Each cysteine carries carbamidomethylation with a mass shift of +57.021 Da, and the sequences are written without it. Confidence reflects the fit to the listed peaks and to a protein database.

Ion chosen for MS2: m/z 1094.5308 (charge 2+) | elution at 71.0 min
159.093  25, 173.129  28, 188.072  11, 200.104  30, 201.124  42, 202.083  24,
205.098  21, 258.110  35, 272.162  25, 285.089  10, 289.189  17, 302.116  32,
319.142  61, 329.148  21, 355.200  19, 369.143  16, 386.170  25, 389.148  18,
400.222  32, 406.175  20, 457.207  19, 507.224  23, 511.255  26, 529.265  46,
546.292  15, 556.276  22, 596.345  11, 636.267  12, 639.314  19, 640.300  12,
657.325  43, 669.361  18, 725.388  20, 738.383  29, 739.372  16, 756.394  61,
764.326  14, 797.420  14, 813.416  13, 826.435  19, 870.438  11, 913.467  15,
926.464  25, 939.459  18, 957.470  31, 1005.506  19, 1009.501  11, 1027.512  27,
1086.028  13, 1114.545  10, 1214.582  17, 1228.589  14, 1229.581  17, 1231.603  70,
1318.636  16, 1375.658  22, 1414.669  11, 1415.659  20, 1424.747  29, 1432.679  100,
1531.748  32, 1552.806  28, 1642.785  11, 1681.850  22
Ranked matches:
* SLAQEQVGGSPEKLQETSNW (99%)
Mods: none
Chemical formula: C93H146N26O35
Monoisotopic mass: 2187.0444 Da
Error: +1.2 ppm
Share of listed intensity explained: 85%
Bonds covered: 16 of 19
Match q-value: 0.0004
Measured neutral mass: 2187.047 Da
Order not fixed by the main ion series: S1-L2, P11-E12, K13-L14
Matched peaks: y1 205.098, y2 319.142, y3 406.175, y4 507.224, y5 636.267, y6 764.326, y8 1005.506, y10 1231.603, y11 1318.636, y12 1375.658, y13 1432.679, y14 1531.748, b2 201.124, b3 272.162, b4 400.222, b5 529.265, b6 657.325, b7 756.394, b8 813.416, b9 870.438, b10 957.470, b14 1424.747, b15 1552.806, b16 1681.850, y2-NH3 302.116, y3-NH3 389.148, y10-NH3 1214.582, y13-H2O 1414.669, y13-NH3 1415.659, y15-NH3 1642.785, b5-H2O 511.255, b6-H2O 639.314, b6-NH3 640.300, b7-H2O 738.383, b7-NH3 739.372, b10-H2O 939.459, b18-H2O^2 926.464, a2 173.129, prec-NH3^2 1086.028, internal AQ 200.104, internal SN 202.083, internal QE 258.110, internal AQE 329.148, internal PEK 355.200, internal QEQ 386.170, internal AQEQ 457.207, internal PEKLQ 596.345, internal PEKLQE 725.388, Imm-W 159.093

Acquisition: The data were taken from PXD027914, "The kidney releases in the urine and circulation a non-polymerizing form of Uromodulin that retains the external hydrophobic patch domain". Sample source (organism): Homo sapiens. Enzyme used for proteolysis: chymotrypsin. The peptide ions were fragmented by HCD.